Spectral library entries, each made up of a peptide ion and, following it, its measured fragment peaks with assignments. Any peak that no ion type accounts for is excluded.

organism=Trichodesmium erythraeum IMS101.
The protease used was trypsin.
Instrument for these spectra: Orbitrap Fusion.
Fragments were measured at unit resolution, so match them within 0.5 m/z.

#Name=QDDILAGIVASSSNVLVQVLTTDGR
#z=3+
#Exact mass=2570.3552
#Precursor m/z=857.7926
"m/e","RA (%)","annotation"
"232.09","72","y2"
"244.15","20","b2"
"341.13","25","b3-H2O"
"359.12","32","b3"
"549.18","72","y5"
"550.19","24","y5 M+1"
"568.26","21","b5-NH3"
"585.17","16","b5"
"628.30","19","a6"
"662.34","53","y6"
"663.31","16","y6 M+1"
"696.27","22","b7-NH3"
"761.33","59","y7"
"762.37","25","y7 M+1"
"826.36","27","b8"
"872.42","29","y8-NH3"
"889.48","85","y8"
"890.47","32","y8 M+1"
"908.34","18","b9-NH3"
"925.41","19","b9"
"988.50","50","y9"
"989.48","39","y9 M+1"
"1101.59","100","y10"
"1102.55","53","y10 M+1"
"1314.68","20","y12"
$$$$
Estimated confidence: 99%

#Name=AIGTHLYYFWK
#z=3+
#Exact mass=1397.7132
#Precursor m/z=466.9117
"m/e","RA (%)","annotation"
"136.13","42","immonium Y"
"147.10","23","y1"
"157.13","100","a2"
"159.12","52","immonium W"
"185.06","17","b2"
"333.14","46","y2"
"480.22","26","y3 or b5"
"529.26","30","y7²⁺"
"643.30","19","y4"
"919.45","29","y6 or b8"
$$$$
Estimated confidence: 99%

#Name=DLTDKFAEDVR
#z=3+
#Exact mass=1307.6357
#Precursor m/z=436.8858
"m/e","RA (%)","annotation"
"175.14","31","y1"
"201.16","100","a2"
"229.16","34","b2"
"274.18","99","y2"
"389.22","13","y3"
"518.22","11","y4"
"589.24","40","y5"
"590.24","14","y5 M+1"
"736.35","53","y6"
"737.33","27","y6 M+1"
"864.44","6","y7"
$$$$
Estimated confidence: 99%

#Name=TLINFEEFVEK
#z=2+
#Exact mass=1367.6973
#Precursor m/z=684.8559
"m/e","RA (%)","annotation"
"147.09","11","y1"
"187.15","100","a2"
"215.07","43","b2"
"258.12","12","y2-H2O"
"276.17","10","y2"
"375.23","17","y3"
"505.17","9","y4-NH3"
"522.29","36","y4"
"651.35","12","y5"
"780.37","27","y6"
"781.22","14","y6 M+1"
"927.43","21","y7"
"928.45","12","y7 M+1"
"1041.42","40","y8"
"1042.45","15","y8 M+1"
"1154.47","25","y9"
"1155.51","14","y9 M+1"
$$$$
Estimated confidence: 99%

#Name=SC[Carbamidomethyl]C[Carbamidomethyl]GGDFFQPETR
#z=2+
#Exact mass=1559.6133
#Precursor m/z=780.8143
"m/e","RA (%)","annotation"
"175.09","10","y1"
"220.09","6","a2"
"248.04","19","b2"
"259.10","5","y2-NH3"
"276.13","33","y2"
"390.09","18","b3-H2O"
"391.11","4","b3-H2O M+1"
"408.13","5","b3"
"485.23","14","y4-NH3"
"502.27","100","y4"
"503.21","14","y4 M+1"
"612.29","5","y5-H2O"
"613.29","13","y5-NH3"
"630.31","24","y5"
"631.30","7","y5 M+1"
"777.33","36","y6"
"778.42","10","y6 M+1"
"924.41","39","y7"
"1039.39","16","y8"
"1040.43","7","y8 M+1"
"1096.45","17","y9"
"1097.46","13","y9 M+1"
"1153.41","50","y10"
"1296.37","4","y11-NH3"
"1313.50","28","y11"
"1314.49","25","y11 M+1"
$$$$
Estimated confidence: 99%